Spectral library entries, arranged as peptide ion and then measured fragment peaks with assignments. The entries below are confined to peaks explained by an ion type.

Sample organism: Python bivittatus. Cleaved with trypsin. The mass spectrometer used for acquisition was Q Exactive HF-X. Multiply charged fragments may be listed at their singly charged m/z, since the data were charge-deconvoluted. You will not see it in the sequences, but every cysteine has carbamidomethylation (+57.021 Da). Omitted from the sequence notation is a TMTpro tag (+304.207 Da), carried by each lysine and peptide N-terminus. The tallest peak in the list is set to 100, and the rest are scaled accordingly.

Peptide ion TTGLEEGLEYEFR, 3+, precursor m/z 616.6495
[136.0757, 11%] = imm Y
[143.1180, 18%] = internal GL-CO
[158.0924, 9%] = y1-NH3
[171.1128, 9%] = internal GL
[175.1190, 23%] = y1
[241.0820, 13%] = internal EE-H2O
[259.0926, 10%] = internal EE
[305.1610, 12%] = y2-NH3
[322.1876, 46%] = y2
[406.2624, 14%] = b1
[451.2301, 14%] = y3
[507.3103, 11%] = b2
[546.3210, 14%] = b3-H2O
[564.3318, 100%] = b3
[614.2939, 58%] = y4
[649.4212, 22%] = a4
[677.4159, 73%] = b4
[725.3258, 13%] = y5-H2O
[743.3364, 60%] = y5
[806.4586, 46%] = b5
[856.4207, 18%] = y6
[913.4422, 52%] = y7
[992.5230, 30%] = b7
[1042.4856, 24%] = y8
[1171.5286, 10%] = y9
Confidence in the match: 0.99

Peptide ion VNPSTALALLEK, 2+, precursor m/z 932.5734
[305.2141, 35%] = intact tag
[376.2877, 27%] = a1
[404.2824, 86%] = b1
[451.3194, 91%] = y1
[518.3254, 57%] = b2
[580.3621, 48%] = y2
[693.4472, 23%] = y3
[806.5300, 18%] = y4
[877.5674, 22%] = y5
[987.5776, 22%] = b7
[1058.6163, 26%] = b8
[1171.6995, 20%] = b9
[1346.8199, 23%] = y10
[1864.1418, 100%] = precursor
Confidence in the match: 0.99

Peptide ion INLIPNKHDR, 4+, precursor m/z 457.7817
[110.0716, 3%] = imm H
[175.1189, 17%] = y1
[212.1029, 2%] = internal PN
[290.1458, 2%] = y2
[305.2143, 6%] = intact tag
[390.3034, 4%] = a1
[418.2985, 17%] = b1
[427.2049, 2%] = y3
[504.3466, 5%] = a2
[526.7995, 1%] = y6-H2O++
[532.3417, 84%] = b2
[617.4308, 17%] = a3
[645.4256, 51%] = b3
[859.5058, 3%] = y4
[896.4941, 7%] = internal PNKHD
[956.5229, 1%] = y5-NH3
[973.5494, 6%] = y5
[1053.5763, 6%] = y6-NH3
[1070.6021, 100%] = y6
[1183.6863, 2%] = y7
Confidence in the match: 0.99

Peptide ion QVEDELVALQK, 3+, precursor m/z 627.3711
[157.1333, 7%] = internal AL-CO
[171.1125, 3%] = internal VA
[185.1282, 3%] = internal AL
[185.1646, 1%] = internal LV-CO
[213.1594, 2%] = internal LV
[217.0816, 1%] = internal ED-CO
[227.0659, 3%] = internal ED-H2O
[242.1496, 3%] = internal LQ
[245.0765, 18%] = internal ED
[305.2141, 6%] = intact tag
[344.1450, 2%] = internal VED
[356.1083, 2%] = internal EDE-H2O
[374.1190, 3%] = internal EDE
[433.2728, 17%] = b1
[451.3198, 50%] = y1
[532.3414, 21%] = b2
[561.3677, 13%] = y2-H2O
[562.3512, 27%] = y2-NH3
[579.3784, 43%] = y2
[661.3838, 26%] = b3
[675.4342, 1%] = y3-NH3
[692.4626, 20%] = y3
[746.4729, 2%] = y4-NH3
[763.4998, 18%] = y4
[776.4108, 35%] = b4
[862.5690, 3%] = y5
[877.4583, 7%] = a5
[887.4420, 2%] = b5-H2O
[905.4531, 100%] = b5
[990.5428, 2%] = a6
[991.5456, 2%] = a6 isotope
[1000.5271, 2%] = b6-H2O
[1018.5372, 45%] = b6
[1117.6060, 6%] = b7
[1188.6428, 4%] = b8
Confidence in the match: 0.99

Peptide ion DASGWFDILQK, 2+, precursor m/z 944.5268
[120.0810, 18%] = imm F
[305.2144, 37%] = intact tag
[420.2415, 36%] = b1
[451.3199, 87%] = y1
[491.2782, 14%] = b2
[562.3524, 13%] = y2-NH3
[578.3103, 17%] = b3
[579.3788, 24%] = y2
[635.3322, 17%] = b4
[692.4620, 35%] = y3
[793.4163, 15%] = a5
[805.5472, 23%] = y4
[821.4116, 22%] = b5
[920.5732, 12%] = y5
[968.4798, 13%] = b6
[1067.6417, 13%] = y6
[1083.5068, 78%] = b7
[1196.5898, 30%] = b8
[1437.7263, 13%] = b10
[1468.8101, 11%] = y10
[1888.0446, 100%] = precursor
Confidence in the match: 0.99